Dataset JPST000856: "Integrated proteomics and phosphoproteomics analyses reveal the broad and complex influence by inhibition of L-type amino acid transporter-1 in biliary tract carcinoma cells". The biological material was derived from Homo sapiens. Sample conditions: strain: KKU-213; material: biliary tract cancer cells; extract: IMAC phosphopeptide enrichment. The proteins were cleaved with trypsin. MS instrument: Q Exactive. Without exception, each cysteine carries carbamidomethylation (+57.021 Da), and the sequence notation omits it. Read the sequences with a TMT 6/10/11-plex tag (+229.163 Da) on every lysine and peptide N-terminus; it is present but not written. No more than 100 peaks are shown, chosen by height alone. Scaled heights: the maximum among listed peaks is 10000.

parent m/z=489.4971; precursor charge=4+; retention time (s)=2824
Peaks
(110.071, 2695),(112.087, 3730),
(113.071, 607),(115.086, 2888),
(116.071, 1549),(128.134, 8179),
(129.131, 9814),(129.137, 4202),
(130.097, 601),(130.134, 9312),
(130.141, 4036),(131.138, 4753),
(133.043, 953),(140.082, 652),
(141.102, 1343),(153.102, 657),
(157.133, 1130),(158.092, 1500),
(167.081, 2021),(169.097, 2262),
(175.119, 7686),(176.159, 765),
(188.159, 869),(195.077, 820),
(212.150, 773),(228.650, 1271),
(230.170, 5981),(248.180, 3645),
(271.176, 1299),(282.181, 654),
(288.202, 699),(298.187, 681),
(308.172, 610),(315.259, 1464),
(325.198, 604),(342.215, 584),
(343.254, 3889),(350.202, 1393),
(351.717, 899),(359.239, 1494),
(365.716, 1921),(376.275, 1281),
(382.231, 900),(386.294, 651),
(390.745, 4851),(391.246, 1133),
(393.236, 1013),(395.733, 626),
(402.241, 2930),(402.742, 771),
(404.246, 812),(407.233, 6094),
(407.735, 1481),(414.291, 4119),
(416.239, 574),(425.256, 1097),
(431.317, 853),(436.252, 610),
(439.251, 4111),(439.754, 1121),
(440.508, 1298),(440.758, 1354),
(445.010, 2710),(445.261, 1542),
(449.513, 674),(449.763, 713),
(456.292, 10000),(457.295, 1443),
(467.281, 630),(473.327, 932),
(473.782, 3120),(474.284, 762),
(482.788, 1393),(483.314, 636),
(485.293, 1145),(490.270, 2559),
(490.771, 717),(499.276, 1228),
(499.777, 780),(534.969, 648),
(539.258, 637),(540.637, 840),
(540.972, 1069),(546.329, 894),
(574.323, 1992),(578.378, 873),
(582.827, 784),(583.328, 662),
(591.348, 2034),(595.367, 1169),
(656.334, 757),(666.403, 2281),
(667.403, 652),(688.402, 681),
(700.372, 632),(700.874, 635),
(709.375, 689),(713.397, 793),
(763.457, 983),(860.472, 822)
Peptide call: LACRT(+79.97)PS(+79.97)PARPALR, 0.99
Mods: phosphorylation on T5 and phosphorylation on S7
Elemental formula: C74[13C]4H138N25[15N]O26P2S
Mass error: +0.9 ppm
Explained intensity: 65%
Cleavages seen: 10 of 13
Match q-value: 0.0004
Protein match: DNA replication factor Cdt1 (CDT1, Q9H211)
Taxon: Homo sapiens
Order not shown by the fragments: T5-S7, A9-R10
Matched peaks: imm. R-NH3 at 112.087; reporter ion at 128.134; reporter ion at 129.131; reporter ion at 129.137; reporter ion at 130.134; reporter ion at 130.141; reporter ion at 131.138; imm. C(cam) at 133.043; internal-PA-CO at 141.102; y1-NH3 at 158.092; internal-PA at 169.097; y1 at 175.119; y4²⁺ at 228.650; intact tag at 230.170; y2-NH3 at 271.176; internal-PAL at 282.181; y2 at 288.202; y5-NH3²⁺ at 298.187; a1 at 315.259; internal-PAR at 325.198; y6²⁺ at 342.215; b1 at 343.254; y3 at 359.239; b4²⁺ at 365.716; y7-NH3²⁺ at 382.231; a2 at 386.294; y7²⁺ at 390.745; y7²⁺ M+1 at 391.246; b5-H3PO4²⁺ at 407.233; b5-H3PO4²⁺ M+1 at 407.735; b2 at 414.291; y8-H3PO4²⁺ at 425.256; y4 at 456.292; y4 M+1 at 457.295; y9-H3PO4²⁺ at 473.782; y9-H3PO4²⁺ M+1 at 474.284; b7-H3PO4²⁺ at 539.258; a3 at 546.329; b3 at 574.323; y5-NH3 at 595.367; y6-NH3 at 666.403; y6-NH3 M+1 at 667.403; b4-NH3 at 713.397; y7-NH3 at 763.457